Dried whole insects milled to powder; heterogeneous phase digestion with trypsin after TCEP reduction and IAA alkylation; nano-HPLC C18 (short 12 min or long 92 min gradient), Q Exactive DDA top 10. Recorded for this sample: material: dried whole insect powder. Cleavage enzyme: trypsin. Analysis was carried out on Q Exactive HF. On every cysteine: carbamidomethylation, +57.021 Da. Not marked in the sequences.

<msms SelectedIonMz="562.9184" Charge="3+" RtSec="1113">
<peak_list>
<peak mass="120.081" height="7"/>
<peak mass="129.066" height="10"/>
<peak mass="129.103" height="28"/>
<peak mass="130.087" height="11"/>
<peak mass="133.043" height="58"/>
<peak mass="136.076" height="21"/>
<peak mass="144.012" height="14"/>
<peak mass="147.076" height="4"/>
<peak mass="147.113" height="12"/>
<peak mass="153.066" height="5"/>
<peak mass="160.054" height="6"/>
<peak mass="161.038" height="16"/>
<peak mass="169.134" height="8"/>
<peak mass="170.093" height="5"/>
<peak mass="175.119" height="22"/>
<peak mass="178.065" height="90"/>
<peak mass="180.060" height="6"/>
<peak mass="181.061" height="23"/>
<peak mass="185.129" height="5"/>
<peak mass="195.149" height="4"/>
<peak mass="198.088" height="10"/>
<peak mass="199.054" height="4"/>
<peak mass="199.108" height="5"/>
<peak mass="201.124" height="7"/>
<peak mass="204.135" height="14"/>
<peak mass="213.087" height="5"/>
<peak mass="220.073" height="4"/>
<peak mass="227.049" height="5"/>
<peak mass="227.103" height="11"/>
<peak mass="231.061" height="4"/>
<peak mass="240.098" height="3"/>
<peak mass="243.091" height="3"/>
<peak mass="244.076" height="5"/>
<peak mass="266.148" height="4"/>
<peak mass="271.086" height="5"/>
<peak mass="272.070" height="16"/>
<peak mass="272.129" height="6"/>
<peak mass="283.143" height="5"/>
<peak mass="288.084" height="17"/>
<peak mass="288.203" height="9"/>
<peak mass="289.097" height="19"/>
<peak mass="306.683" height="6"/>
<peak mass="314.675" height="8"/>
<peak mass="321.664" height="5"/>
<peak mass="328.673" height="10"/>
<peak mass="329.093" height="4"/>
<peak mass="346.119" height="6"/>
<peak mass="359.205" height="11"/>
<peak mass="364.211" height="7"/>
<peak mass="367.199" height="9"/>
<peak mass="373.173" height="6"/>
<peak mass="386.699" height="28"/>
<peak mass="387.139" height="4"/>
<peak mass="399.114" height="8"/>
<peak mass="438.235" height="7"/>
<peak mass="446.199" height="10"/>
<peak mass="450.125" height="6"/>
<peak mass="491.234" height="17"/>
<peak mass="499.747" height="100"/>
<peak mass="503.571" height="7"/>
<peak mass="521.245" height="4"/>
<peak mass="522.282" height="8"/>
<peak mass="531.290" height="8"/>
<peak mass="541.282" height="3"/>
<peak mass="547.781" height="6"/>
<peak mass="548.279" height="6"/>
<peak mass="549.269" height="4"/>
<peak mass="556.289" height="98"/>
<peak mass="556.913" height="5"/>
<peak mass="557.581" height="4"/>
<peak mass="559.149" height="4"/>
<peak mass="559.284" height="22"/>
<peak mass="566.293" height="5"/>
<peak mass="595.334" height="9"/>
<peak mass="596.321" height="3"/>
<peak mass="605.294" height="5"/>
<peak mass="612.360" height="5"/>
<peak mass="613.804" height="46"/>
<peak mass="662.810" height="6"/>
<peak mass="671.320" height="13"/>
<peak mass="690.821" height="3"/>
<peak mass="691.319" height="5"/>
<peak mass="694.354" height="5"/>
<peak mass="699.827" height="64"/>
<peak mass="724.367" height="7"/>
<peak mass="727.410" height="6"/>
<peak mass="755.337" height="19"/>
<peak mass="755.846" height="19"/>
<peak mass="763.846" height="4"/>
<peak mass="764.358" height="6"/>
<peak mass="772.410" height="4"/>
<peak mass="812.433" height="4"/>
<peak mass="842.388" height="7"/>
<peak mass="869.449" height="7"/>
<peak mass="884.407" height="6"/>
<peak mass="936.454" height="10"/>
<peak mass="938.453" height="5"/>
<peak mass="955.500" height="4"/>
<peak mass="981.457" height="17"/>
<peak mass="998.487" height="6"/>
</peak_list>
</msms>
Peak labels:
ion	m/z
y1+	175.119
y3+	359.205
y5+	612.360
y5++	306.683
y6++	386.699
y8+	998.487
y8++	499.747
y9++	556.289
y10++	613.804
y11++	671.320
y12++	699.827
b2+	289.097
b3+	346.119
y5-NH3+	595.334
y7-NH3+	884.407
y8-NH3+	981.457
y8-NH3++	491.234
y9-NH3++	547.781
y10-NH3++	605.294
y12-H2O++	690.821
y12-NH3++	691.319
y13-NH3++	755.337
b2-H2O+	271.086
b2-NH3+	272.070
b3-NH3+	329.093
b5-NH3+	559.149
a1+	133.043
precursor-H2O+++	556.913
internal PE-CO	199.108
internal PE	227.103
internal N(deam)D	231.061
internal GN(deam)D	288.084
y9-NH3++ M+1	548.279
Candidate: CQGN(deam)DLPECPRPSR
Reliability: 0.99
Mods: deamidation on N4
Elemental formula: C66H107N23O25S2
Monoisotopic mass: 1685.7250 Da
Mass error: +5.0 ppm
Backbone bonds with an ion: 9 of 13
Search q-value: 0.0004
Protein match: Greglin (A0A1B1MRN4)
Neutral mass: 1685.733 Da
Order not fixed by the main ion series: C1-Q2, P7-E8, P10-R11, P12-S13